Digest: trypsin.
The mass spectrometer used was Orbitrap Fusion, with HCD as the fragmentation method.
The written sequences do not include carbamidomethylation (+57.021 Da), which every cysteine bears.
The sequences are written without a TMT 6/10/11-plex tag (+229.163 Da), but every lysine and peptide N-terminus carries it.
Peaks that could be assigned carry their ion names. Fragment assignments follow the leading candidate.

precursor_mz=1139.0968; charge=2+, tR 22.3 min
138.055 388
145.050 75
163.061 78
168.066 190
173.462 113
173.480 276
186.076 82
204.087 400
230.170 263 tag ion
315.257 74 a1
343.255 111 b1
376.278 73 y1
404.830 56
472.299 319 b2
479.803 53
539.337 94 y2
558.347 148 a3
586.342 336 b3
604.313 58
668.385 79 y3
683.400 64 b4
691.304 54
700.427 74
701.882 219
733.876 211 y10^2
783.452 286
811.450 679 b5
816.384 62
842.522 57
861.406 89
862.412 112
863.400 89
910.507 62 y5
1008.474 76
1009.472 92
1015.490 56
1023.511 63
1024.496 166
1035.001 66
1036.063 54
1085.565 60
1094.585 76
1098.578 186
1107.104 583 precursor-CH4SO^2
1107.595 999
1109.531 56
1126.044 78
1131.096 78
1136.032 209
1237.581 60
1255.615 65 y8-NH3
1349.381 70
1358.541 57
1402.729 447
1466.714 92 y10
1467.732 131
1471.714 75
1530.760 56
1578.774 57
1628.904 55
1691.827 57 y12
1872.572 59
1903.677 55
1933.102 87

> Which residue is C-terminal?
It is lysine (K).

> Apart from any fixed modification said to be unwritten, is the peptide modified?
Yes. The peptide carries the following: oxidation on M9.

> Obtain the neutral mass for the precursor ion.
Take the m/z, subtract 1.00728, multiply what remains by 2, and you get 2276.179 Da.

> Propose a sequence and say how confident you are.
LENPQPPNM(ox)TELEYK - very strong, 99%

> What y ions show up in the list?
y1, y2, y3, y5, y10 and y12.

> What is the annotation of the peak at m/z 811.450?
It is b5 at m/z 811.450: the first 5 residues (LENPQ), charge 1+.

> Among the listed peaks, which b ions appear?
b1, b2, b3, b4 and b5.

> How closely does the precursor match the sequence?
m/z (calc) = 1139.0955; error = +1.1 ppm.